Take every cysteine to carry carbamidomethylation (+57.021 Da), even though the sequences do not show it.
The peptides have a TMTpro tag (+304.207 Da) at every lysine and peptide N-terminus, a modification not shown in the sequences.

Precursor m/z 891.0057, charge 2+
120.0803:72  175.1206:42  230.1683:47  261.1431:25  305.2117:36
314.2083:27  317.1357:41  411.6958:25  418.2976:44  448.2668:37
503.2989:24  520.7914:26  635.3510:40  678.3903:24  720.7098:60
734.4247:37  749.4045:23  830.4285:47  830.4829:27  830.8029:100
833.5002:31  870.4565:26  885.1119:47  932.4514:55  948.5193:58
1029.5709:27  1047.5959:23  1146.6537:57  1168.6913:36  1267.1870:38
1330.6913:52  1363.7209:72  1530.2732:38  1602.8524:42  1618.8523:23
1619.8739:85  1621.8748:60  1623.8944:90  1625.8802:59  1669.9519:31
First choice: LGCVVAFLNTNIR (0.99)
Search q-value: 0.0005
Organism: Homo sapiens
Measured neutral mass: 1779.997 Da
Stretches of unproven order: G2-C3, A6-N9, T10-I12
Assignments:
175.1206: y1
503.2989: y4
948.5193: y8
1047.5959: y9
1146.6537: y10
1363.7209: y12
418.2976: b1
635.3510: b3
734.4247: b4
833.5002: b5
1029.5709: y9-18
120.0803: immonium F

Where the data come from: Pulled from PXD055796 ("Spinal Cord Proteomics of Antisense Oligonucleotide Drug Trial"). Species sampled: Homo sapiens. Experimental condition: run type: fraction series; material: spinal cord tissue; extract: high-pH reversed-phase peptide fraction; fraction: 49. The peptides come from proteins digested with trypsin. MS/MS on Orbitrap Astral, fragmentation by HCD.